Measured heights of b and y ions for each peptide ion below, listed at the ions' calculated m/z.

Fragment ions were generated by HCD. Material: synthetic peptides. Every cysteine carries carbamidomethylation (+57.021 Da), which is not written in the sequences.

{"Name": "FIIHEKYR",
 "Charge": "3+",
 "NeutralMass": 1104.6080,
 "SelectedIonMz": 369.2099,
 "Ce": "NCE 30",
 "peakList": [[175.119,101,"y1+"],[233.642,3,"y3++"],[261.160,16,"b2+"],[338.182,59,"y2+"],[366.693,999,"y5++"],[423.235,234,"y6++"],[466.277,174,"y3+"],[479.777,71,"y7++"],[511.303,3,"b4+"],[595.320,453,"y4+"],[732.379,234,"y5+"],[845.463,13,"y6+"]]}

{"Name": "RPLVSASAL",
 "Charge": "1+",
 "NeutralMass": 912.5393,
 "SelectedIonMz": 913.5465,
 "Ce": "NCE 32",
 "peakList": [[254.161,679,"b2+"],[367.245,137,"b3+"],[466.314,193,"b4+"],[553.346,261,"b5+"],[624.383,264,"b6+"],[711.415,277,"b7+"],[757.445,357,"y8+"],[782.452,999,"b8+"]]}

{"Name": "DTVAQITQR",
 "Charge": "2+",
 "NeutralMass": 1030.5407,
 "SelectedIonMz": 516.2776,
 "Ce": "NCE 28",
 "peakList": [[175.119,47,"y1+"],[217.082,201,"b2+"],[303.178,47,"y2+"],[316.150,150,"b3+"],[323.188,29,"y5++"],[358.706,24,"y6++"],[387.187,101,"b4+"],[404.225,253,"y3+"],[408.240,62,"y7++"],[458.764,5,"y8++"],[515.246,32,"b5+"],[517.309,312,"y4+"],[628.330,61,"b6+"],[645.368,501,"y5+"],[716.405,999,"y6+"],[729.378,6,"b7+"],[815.473,245,"y7+"]]}